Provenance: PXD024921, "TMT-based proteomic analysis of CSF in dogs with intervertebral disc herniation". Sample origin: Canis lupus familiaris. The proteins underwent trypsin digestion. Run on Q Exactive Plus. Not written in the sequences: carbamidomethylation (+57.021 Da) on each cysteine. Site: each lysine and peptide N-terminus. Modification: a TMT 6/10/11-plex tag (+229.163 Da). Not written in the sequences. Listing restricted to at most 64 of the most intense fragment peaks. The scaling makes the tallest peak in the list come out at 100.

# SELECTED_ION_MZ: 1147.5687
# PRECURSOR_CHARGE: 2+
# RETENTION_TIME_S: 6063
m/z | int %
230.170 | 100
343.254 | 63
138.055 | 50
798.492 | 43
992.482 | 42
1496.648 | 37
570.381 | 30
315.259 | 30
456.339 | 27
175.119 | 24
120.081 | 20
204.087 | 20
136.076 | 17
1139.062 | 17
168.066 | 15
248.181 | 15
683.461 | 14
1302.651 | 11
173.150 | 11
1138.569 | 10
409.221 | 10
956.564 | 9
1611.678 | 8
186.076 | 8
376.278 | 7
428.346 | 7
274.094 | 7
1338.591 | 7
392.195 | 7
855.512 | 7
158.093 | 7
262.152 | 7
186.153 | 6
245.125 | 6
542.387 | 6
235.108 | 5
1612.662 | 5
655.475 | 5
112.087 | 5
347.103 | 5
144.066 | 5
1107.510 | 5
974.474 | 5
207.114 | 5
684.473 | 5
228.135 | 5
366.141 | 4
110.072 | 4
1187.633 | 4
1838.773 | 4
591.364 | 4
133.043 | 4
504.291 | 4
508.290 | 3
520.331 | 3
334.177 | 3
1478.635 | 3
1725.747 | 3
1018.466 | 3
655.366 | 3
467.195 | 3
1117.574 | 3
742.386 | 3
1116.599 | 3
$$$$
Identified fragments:
y1	175.119
y2	262.152
y3	409.221
y4	508.290
y5	655.366
y6	742.386
y8	992.482
y9	1107.510
y11	1338.591
y13	1496.648
y14	1611.678
b1	343.254
b2	456.339
b3	570.381
b4	683.461
b5	798.492
b6	855.512
b7	956.564
b8	1116.599
b9	1187.633
b10	1302.651
y1-NH3	158.093
y2-NH3	245.125
y3-NH3	392.195
y8-H2O	974.474
y13-H2O	1478.635
a1	315.259
a2	428.346
a3	542.387
a4	655.475
p-H2O²⁺	1138.569
p-NH3²⁺	1139.062
SF-CO internal	207.114
LN internal	228.135
SF internal	235.108
SFV internal	334.177
CAD internal	347.103
R-NH3 immonium	112.087
F immonium	120.081
C(cam) immonium	133.043
Y immonium	136.076
intact tag	230.170
Putative peptide: LLNLDGTCADSYSFVFSR
How sure: confident, 99%
Lower-ranked matches: n/a
PTMs: only the fixed ones; Mass error: -1.0 ppm; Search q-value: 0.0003